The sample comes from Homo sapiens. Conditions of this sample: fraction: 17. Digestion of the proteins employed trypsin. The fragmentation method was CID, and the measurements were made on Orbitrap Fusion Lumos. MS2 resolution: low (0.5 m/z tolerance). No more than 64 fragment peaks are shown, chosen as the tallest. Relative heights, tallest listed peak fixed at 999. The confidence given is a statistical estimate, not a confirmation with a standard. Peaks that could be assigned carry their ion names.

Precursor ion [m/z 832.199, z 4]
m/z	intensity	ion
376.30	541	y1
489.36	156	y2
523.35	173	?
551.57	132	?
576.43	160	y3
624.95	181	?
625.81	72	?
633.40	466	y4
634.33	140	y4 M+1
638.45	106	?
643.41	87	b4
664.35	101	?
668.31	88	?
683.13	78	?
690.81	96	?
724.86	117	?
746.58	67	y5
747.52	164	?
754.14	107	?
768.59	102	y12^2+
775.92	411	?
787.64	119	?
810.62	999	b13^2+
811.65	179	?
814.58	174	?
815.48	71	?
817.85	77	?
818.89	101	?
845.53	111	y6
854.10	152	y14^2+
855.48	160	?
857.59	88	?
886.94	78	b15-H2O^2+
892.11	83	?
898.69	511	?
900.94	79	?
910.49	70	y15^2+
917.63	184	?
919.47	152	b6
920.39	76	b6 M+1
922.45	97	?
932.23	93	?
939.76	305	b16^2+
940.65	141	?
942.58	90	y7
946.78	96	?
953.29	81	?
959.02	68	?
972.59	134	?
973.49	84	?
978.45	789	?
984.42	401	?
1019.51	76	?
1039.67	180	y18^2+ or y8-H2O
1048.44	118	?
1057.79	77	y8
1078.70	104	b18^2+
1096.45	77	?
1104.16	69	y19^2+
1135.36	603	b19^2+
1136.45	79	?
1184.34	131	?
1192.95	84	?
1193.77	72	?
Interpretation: (+229.16)-NAEVLYSIESGNIGNSFMIDPVLGSIK(+229.16)
How sure: 0.99
Chemical formula: C143[13C]8H243N33[15N]2O46S; Theoretical neutral mass: 3324.7681 Da; Bond coverage: 16 of 26; Protein: Protocadherin Fat 1 (FAT1, Q14517); Protein's organism: Homo sapiens; Neutral mass: 3324.767 Da; Residues the ladder does not order: N1-V4, L5-Y6, S7-I8, E9-N12, G14-N15, F17-M18